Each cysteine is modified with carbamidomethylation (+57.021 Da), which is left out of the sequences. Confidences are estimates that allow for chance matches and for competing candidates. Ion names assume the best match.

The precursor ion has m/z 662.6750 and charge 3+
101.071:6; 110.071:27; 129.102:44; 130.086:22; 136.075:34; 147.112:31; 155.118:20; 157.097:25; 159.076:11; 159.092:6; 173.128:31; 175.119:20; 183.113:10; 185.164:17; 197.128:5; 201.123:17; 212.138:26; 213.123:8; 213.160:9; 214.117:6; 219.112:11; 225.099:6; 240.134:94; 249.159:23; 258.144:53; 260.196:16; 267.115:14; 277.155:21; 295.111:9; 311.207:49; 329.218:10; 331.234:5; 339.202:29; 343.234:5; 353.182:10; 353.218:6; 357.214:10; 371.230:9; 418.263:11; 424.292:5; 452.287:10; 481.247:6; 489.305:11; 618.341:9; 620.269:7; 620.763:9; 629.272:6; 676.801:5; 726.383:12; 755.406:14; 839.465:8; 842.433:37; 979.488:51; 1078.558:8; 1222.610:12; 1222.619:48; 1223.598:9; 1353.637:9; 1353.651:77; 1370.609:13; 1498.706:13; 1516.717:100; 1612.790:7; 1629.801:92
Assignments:
1516.717  y14+
240.134  b3-H2O+
1629.801  y15+
1353.651  y13+
258.144  b3+
979.488  y9+
1222.619  y12+
129.102  a2+
842.433  y8+
136.075  immonium Y
147.112  y1+
339.202  b4-H2O+
110.071  immonium H
157.097  b2+
249.159  IY-CO internal
130.086  y1-NH3+
277.155  IY internal
185.164  VI-CO internal
201.123  y4-NH3++
260.196  y2+
755.406  y7+
267.115  YM-CO internal
1498.706  y14-H2O+
159.076  GT internal
489.305  y5+
418.263  y4+
357.214  b4+
329.218  a4+
452.287  b5-H2O+
213.160  VI internal
618.341  y6+
371.230  GTVI internal
295.111  YM internal
1078.558  y10+
1612.790  y15-NH3+
225.099  HS internal
481.247  y9-H2O++
331.234  y3+
Ranked matches: {"VGTVIYMGSVHSHEASALK": 0.99}
Modifications: none
Matched intensity: 77%
Cleavages seen: 16 of 18

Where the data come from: Enzyme: trypsin. Acquired on Q Exactive. Fragments with a clear isotope pattern were recalculated as singly charged ions.